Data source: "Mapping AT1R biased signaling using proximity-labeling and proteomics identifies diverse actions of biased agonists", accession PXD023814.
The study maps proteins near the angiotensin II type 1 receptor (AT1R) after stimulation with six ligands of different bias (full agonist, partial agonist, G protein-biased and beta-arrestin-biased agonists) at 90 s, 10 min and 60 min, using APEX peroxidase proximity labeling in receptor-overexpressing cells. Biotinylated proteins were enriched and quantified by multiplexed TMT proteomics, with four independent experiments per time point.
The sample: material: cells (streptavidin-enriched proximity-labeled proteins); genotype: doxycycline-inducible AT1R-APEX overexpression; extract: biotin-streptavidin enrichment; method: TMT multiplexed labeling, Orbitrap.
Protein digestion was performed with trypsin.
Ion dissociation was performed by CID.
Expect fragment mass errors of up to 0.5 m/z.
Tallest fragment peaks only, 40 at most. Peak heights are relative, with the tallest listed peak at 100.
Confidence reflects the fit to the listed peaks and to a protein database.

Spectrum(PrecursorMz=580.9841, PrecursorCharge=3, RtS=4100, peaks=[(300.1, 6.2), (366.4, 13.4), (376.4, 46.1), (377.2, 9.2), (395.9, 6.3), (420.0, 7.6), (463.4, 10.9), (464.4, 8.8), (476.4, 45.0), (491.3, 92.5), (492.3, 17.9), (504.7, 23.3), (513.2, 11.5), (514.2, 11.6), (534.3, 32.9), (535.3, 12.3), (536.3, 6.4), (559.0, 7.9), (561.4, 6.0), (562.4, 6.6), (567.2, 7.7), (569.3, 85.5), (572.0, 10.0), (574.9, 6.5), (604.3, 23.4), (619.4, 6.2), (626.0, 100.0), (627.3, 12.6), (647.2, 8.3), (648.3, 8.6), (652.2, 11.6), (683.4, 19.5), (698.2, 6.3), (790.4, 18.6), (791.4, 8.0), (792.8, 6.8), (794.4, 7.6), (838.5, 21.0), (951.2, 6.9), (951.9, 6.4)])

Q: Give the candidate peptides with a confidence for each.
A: (tmt)-M(ox)FGAWLGELDK(tmt), very high

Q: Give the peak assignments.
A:
y1	376.4
y5++	395.9
b5++	420.0
b6++	476.4
y2	491.3
y2 isotope	492.3
b7++	504.7
b8++	569.3
y8-H2O++	572.0
y3	604.3
b9++	626.0
b4	652.2
b10++ or y10++	683.4
y5	790.4
y5 isotope	791.4
b5	838.5